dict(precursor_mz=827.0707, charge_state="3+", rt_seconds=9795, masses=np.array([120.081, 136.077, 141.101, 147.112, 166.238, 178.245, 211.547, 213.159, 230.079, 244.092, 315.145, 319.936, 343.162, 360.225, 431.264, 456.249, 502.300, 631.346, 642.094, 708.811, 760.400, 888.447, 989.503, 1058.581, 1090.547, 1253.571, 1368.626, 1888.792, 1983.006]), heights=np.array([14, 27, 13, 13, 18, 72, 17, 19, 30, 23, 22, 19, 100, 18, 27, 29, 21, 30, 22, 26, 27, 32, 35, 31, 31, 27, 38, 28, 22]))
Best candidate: NDLLVEIWQDYTTQEEAAAAAK
Assignment confidence: very high, 99%
Modified residues: none
Chemical formula: C109H167N27O39
Monoisotopic mass: 2478.1914 Da
Precursor mass error: -0.5 ppm
Matched intensity: 63%
Cleavages seen: 13 of 21
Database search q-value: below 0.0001
Order not fixed by the main ion series: N1-D2, V5-Q9, D10-Y11
Annotation: Imm-Y (136.077) | y1 (147.112) | int LV (213.159) | b2 (230.079) | int QD (244.092) | int WQ (315.145) | b3 (343.162) | y4 (360.225) | y5 (431.264) | b4 (456.249) | y6 (502.300) | y7 (631.346) | y8 (760.400) | y9 (888.447) | y10 (989.503) | y11 (1090.547) | y13 (1368.626)

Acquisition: The sample analysed here came from Caenorhabditis elegans. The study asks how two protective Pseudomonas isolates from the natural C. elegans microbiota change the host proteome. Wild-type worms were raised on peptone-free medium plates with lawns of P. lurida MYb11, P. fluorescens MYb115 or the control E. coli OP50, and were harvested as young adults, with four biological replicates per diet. Recorded for this sample: material: whole body; genotype: wild type; treatment: Escherichia coli OP50 (control); time: 12 h post L4 (young adult); medium: peptone-free medium plates. The digest was prepared with trypsin. MS instrument: Orbitrap Fusion Lumos | fragmentation: HCD.